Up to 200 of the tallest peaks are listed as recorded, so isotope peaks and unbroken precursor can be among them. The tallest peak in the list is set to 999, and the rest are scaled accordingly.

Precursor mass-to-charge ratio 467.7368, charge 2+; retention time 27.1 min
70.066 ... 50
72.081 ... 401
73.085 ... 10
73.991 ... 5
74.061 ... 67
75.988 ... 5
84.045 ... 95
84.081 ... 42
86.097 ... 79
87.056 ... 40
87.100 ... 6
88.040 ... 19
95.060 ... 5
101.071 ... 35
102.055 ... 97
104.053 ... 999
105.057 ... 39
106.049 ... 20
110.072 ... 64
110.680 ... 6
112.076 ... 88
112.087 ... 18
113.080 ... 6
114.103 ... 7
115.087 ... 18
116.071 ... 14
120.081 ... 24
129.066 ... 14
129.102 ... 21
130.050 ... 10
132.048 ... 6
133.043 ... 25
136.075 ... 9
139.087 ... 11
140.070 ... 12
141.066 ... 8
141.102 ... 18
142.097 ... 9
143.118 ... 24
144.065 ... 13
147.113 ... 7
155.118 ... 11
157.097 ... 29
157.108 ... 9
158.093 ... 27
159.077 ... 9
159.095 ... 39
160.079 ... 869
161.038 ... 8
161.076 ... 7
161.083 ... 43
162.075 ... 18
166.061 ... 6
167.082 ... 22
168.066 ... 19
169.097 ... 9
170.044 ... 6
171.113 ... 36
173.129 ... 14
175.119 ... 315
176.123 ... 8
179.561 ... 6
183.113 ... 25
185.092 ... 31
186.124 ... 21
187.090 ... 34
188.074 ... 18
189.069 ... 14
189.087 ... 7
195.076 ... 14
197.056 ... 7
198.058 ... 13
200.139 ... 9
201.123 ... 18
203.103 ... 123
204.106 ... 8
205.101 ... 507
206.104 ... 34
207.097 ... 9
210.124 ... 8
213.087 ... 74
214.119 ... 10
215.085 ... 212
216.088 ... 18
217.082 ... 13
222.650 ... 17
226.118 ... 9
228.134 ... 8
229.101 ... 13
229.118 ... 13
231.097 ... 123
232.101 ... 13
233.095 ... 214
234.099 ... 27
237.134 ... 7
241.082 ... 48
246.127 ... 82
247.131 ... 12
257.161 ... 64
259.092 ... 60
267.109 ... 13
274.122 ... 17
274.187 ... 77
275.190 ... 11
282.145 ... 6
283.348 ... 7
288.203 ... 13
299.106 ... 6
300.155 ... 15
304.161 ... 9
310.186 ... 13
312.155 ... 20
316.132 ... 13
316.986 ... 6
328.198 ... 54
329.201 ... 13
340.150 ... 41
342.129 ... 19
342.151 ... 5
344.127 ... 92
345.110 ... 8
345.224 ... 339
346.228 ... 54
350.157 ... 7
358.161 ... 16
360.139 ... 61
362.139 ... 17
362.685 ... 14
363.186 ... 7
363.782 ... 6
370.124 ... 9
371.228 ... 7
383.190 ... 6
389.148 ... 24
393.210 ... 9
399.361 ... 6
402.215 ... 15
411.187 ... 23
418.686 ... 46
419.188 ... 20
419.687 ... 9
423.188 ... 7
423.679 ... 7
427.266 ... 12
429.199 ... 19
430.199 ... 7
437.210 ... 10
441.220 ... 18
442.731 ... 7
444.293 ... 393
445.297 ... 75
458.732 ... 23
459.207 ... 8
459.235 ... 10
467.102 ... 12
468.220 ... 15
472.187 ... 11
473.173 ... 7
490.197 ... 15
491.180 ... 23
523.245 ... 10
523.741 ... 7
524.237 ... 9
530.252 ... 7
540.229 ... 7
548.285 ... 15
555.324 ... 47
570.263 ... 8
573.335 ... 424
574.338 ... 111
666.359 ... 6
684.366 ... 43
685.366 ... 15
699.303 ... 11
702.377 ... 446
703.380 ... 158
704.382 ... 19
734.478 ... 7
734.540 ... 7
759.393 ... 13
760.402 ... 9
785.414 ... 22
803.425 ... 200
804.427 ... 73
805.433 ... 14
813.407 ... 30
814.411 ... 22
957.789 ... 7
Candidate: MTEEVAVR (prob. 99%)
Calculated mass: 933.4590 Da; Precursor error: +0.1 ppm; Intensity explained: 71%; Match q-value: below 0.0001; Measured neutral mass: 933.459 Da; Stretches of unproven order: none
Marked peaks: 104.05 = imm. M, 205.10 = a2, 702.38 = y6, 573.34 = y5, 72.08 = imm. V, 444.29 = y4, 345.22 = y3, 175.12 = y1, 233.10 = b2, 215.09 = b2-H2O, 803.43 = y7, 703.38 = y6 isotope, 231.10 = int. TE, 203.10 = int. TE-CO, 574.34 = y5 isotope, 102.06 = imm. E, 84.05 = imm. E-H2O, 344.13 = b3-H2O, 274.19 = y2, 445.30 = y4 isotope, 213.09 = int. TE-H2O, 804.43 = y7 isotope, 74.06 = imm. T, 257.16 = y2-NH3, 360.14 = int. TEE, 259.09 = int. EE, 328.20 = y3-NH3, 346.23 = y3 isotope, 241.08 = int. EE-H2O, 555.32 = y5-H2O, 684.37 = y6-H2O, 340.15 = int. EEV-H2O, 105.06 = imm. M isotope, 171.11 = int. VA, 206.10 = a2 isotope, 158.09 = y1-NH3, 234.10 = b2 isotope, 143.12 = int. VA-CO, 458.73 = prec-H2O^2, 491.18 = b4, 785.41 = y7-H2O, 429.20 = int. EEVA, 704.38 = y6 2nd isotope, 342.13 = int. TEE-H2O, 201.12 = int. EV-CO, 112.09 = imm. R-NH3, 216.09 = b2-H2O isotope, 362.14 = b3, 222.65 = y4^2, 358.16 = int. EEV, 685.37 = y6-H2O isotope, 402.22 = y7^2, 300.16 = int. EVA, 805.43 = y7 2nd isotope, 329.20 = y3-NH3 isotope, 229.12 = int. EV, 232.10 = int. TE isotope, 427.27 = y4-NH3, 275.19 = y2 isotope, 73.09 = imm. V isotope, 459.24 = prec-H2O^2 isotope, 393.21 = y7-H2O^2, 157.11 = y1-H2O, 176.12 = y1 isotope, 204.11 = int. TE-CO isotope, 459.21 = int. TEEV, 473.17 = b4-H2O, 430.20 = int. EEVA isotope, 282.15 = int. EVA-H2O
Apparently also in the isolation window: C(+57.02)IDTVNVQVHEEHER (4+), giving 274.12 = b2, 304.16 = y2, 389.15 = b3, 441.22 = y3, 490.20 = b4, 570.26 = y4, 699.30 = y5

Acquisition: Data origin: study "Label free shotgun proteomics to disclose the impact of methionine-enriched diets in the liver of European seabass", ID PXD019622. Organism(s): Dicentrarchus labrax. Recorded for this sample: material: liver; time: 85 days of feeding. Digestion protease: trypsin. Note that the instrument was Q Exactive.